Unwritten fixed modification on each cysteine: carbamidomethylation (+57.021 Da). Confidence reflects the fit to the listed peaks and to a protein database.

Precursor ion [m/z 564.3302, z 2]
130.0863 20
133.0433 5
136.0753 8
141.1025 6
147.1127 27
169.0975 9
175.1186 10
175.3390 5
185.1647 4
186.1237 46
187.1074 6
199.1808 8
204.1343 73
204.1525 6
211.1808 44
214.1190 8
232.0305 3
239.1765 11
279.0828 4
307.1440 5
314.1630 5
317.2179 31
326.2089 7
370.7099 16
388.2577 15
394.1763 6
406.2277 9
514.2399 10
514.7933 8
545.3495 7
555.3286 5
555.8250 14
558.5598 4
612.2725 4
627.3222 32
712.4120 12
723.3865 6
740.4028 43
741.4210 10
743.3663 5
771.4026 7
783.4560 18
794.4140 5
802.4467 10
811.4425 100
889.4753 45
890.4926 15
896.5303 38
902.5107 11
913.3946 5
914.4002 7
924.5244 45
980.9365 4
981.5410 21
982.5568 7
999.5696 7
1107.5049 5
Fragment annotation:
- y1-NH3, 130.0863
- y1, 147.1127
- y2-H2O, 186.1237
- y2-NH3, 187.1074
- y2, 204.1343
- b5²⁺, 314.1630
- y3, 317.2179
- b6²⁺, 370.7099
- y4, 388.2577
- b7²⁺, 406.2277
- b4, 514.2399
- prec-H2O²⁺, 555.3286
- prec-NH3²⁺, 555.8250
- b5, 627.3222
- a6, 712.4120
- b6-NH3, 723.3865
- b6, 740.4028
- b7-NH3, 794.4140
- b7, 811.4425
- a8, 896.5303
- b8, 924.5244
- b9, 981.5410
Likeliest peptide: RNNELIAIGK 99%
PTMs: none
Formula: C48H86N16O15
Monoisotopic mass: 1126.6459 Da
Intensity explained: 64%
Protein match: CCN family member 1 (Ccn1, P18406)
Residues: 190-199
Protein's organism: Mus musculus
Neutral mass: 1126.646 Da

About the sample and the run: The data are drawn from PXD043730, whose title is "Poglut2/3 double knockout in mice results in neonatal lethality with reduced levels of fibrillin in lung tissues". Taxon: Mus musculus. The protease here was trypsin. Fragmentation by HCD; spectra measured on Q Exactive.